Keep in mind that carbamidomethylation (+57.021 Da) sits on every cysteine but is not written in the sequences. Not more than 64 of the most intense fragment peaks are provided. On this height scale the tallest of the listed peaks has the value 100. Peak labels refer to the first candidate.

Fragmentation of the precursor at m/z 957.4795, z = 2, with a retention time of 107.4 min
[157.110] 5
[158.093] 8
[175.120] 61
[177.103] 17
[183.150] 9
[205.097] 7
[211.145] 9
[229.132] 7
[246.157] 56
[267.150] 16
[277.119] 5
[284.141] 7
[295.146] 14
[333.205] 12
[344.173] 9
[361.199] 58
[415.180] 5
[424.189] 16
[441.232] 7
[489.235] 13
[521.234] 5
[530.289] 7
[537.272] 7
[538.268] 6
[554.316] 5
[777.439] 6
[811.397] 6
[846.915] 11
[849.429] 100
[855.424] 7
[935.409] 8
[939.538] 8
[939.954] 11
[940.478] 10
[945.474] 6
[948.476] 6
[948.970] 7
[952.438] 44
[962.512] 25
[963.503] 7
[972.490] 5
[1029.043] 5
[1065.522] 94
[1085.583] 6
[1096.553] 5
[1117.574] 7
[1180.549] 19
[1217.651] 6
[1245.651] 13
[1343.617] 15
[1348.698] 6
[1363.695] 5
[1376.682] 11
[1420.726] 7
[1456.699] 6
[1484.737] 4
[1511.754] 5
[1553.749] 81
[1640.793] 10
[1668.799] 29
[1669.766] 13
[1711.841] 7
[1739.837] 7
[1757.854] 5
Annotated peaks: 175.120 [y1 +R]; 246.157 [y2 +A]; 538.268 [y4 +YE]; 952.438 [y7 +PWM]; 1065.522 [y8 +I]; 1180.549 [y9 +D]; 1343.617 [y10 +Y]; 1456.699 [y11 +L]; 1553.749 [y12 +P]; 855.424 [y13(2+) +R]; 205.097 [b2 +GF]; 361.199 [b3 +R]; 849.429 [b7]; 962.512 [b8 +I]; 530.289 [b9(2+) +P]; 1245.651 [b10 +W]; 1376.682 [b11 +M]; 1668.799 [b13 +YE]; 1739.837 [b14 +A]; 157.110 [y1-H2O]; 158.093 [y1-NH3]; 229.132 [y2-NH3]; 521.234 [y4-NH3]; 935.409 [y7-NH3]; 846.915 [y13-NH3(2+)]; 344.173 [b3-NH3]; 554.316 [b5-NH3]; 177.103 [a2]; 333.205 [a3]; 1217.651 [a10]; 1348.698 [a11]; 1640.793 [a13]; 1711.841 [a14]; 948.476 [prec-H2O(2+)]; 948.970 [prec-NH3(2+)]; 183.150 [int. PL-CO]; 211.145 [int. PL]; 284.141 [int. PW]; 415.180 [int. PWM]; 489.235 [int. PLYD]
Putative IDs:
* GFRPLYDIPWMYEAR, probability 0.90
Modifications: none
Precursor error: +7.8 ppm
Explained intensity: 82%
Bond coverage: 12 of 14
Species: Bombyx mori
Observed mass: 1912.944 Da

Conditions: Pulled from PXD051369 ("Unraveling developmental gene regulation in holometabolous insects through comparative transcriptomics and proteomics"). The sample originates from Bombyx mori. Recorded for this sample: material: whole animal; time: pupa, day 3 post-pupation; stage: pupa. The digesting enzyme was trypsin. The instrument in this experiment was Orbitrap Exploris 480; ions were fragmented by HCD.